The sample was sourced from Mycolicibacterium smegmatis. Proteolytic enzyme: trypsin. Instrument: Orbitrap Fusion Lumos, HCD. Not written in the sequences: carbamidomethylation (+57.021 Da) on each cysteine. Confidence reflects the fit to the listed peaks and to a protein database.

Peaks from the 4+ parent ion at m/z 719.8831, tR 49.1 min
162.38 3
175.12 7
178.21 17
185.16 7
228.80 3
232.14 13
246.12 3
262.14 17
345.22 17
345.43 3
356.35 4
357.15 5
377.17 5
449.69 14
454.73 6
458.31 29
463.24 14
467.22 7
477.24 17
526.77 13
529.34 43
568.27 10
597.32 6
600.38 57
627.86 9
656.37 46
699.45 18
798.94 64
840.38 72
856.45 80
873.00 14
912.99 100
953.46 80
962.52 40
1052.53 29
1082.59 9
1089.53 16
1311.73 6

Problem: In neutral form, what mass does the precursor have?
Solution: 2875.503 Da, i.e. (m/z − 1.00728) × 4.

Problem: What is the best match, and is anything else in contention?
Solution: TVHETSAGGLVIDGIDGPKDSQVAALIGR
Assignment confidence: 99%

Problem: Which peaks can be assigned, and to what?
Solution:
175.12	y1
232.14	y2
345.22	y3
458.31	y4
529.34	y5
600.38	y6
699.45	y7
627.86	y12^2
1311.73	y13
656.37	y13^2
798.94	y16^2
856.45	y17^2
912.99	y18^2
962.52	y19^2
467.22	b4
568.27	b5
840.38	b9
953.46	b10
477.24	b10^2
1052.53	b11
526.77	b11^2
1089.53	b22^2

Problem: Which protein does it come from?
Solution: MutT/NUDIX family protein (MSMEI_6737, I7FW08), residues 119 to 147; it is shared, with other genes numbering 1.

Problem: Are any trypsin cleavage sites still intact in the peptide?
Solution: 1, after K19.

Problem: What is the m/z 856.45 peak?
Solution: m/z 856.45 represents y17^2, namely the last 17 residues (DGIDGPKDSQVAALIGR), charge 2+.